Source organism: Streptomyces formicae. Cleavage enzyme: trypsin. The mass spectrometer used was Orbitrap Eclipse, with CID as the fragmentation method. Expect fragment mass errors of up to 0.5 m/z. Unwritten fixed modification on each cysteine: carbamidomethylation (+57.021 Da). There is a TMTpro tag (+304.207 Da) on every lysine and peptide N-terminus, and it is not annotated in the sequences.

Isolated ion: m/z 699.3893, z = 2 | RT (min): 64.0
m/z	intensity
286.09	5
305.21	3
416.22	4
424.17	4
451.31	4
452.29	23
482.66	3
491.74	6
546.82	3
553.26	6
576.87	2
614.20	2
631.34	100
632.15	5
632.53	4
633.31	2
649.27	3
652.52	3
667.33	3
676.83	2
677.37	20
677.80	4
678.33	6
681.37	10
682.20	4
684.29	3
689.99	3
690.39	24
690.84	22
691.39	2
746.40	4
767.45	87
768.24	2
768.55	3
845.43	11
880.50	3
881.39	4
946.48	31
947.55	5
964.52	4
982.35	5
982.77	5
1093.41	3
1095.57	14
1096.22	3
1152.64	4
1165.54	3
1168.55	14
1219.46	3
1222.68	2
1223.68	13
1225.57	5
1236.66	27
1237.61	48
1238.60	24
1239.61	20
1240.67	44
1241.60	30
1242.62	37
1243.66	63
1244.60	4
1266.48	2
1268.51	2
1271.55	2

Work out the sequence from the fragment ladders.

For precursor m/z 699.3893 and charge 2+: neutral mass 1396.764 Da.

The y-ion series, read from the C-terminus, with a start of 19.018 (water plus a proton):
y? 416.22: +397.20 = a gap (residues unknown)
y? 631.34: +215.12 = a mass that would fit N + T, or Q + S
y? 746.40: +115.06 = D
y? 845.43: +99.03 = V
y? 946.48: +101.05 = T
Whole peptide (MH+) minus the last y ion: 451.29 = F with the terminal +304.21

Stepping through the b ions from the N-terminus, beginning from a proton (1.007):
b1 452.29: +451.28 = F with the terminal +304.21
b2 553.26: +100.97 = T
b3 652.52: +99.26 = V
b4 767.45: +114.93 = D
b5 881.39: +113.94 = N
b7 1095.57: +214.18 = a mass that would fit D + V, or L/I + T
b8 1152.64: +57.07 = G
b9 1223.68: +71.04 = A
From the end of the b ladder to the whole peptide (MH+, less water): 156.08 = R

Across the two ladders, b 881.39 to the complement of y 416.22: 101.17 = T
Across the two ladders, b 1095.57 to the complement of y 416.22: 113.01 = L/I

The sequence assigned to this spectrum is FTVDNTIGAR, and its computed mass is 1396.764 Da. Note that the steps do not separate L from I.

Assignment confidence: 99%
What each peak is: 286.09 is y3-NH3, 416.22 is y4, 452.29 is b1, 553.26 is b2, 631.34 is y6, 632.15 is y6 isotope, 652.52 is b3, 690.39 is prec-H2O 2+, 746.40 is y7, 767.45 is b4, 845.43 is y8, 881.39 is b5, 946.48 is y9, 947.55 is y9 isotope, 964.52 is b6-H2O, 1095.57 is b7, 1152.64 is b8, 1223.68 is b9